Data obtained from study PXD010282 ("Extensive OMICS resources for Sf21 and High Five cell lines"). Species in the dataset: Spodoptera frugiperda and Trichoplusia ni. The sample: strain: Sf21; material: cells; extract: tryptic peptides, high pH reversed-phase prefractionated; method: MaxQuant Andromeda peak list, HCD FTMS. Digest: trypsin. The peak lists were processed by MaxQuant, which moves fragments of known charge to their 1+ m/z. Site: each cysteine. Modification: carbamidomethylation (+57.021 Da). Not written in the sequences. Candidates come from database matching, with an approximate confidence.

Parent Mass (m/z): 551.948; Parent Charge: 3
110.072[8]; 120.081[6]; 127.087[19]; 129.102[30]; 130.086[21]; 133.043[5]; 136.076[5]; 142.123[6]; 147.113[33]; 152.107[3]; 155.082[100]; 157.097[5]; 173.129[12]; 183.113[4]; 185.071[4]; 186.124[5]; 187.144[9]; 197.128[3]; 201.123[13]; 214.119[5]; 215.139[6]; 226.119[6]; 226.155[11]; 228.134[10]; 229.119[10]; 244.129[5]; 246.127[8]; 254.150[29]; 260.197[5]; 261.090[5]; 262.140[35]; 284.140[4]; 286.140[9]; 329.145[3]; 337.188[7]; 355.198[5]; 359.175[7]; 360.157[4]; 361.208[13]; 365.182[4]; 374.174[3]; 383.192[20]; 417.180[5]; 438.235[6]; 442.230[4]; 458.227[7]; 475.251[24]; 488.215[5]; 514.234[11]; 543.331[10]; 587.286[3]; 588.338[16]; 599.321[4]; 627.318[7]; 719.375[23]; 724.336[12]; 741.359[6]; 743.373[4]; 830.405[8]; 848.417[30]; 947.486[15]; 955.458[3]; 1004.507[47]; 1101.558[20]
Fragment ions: 147.11 (y1 +K), 260.20 (y2 +L), 543.33 (y4 +PW), 215.14 (b2 +LT), 129.10 (y1-18), 130.09 (y1-17), 197.13 (b2-18), 187.14 (a2), 110.07 (H immonium), 133.04 (C(cam) immonium)
Hits:
- LTVEECLEHPWLK (prob. 90%)
Modifications: only the fixed ones; Share of listed intensity explained: 17%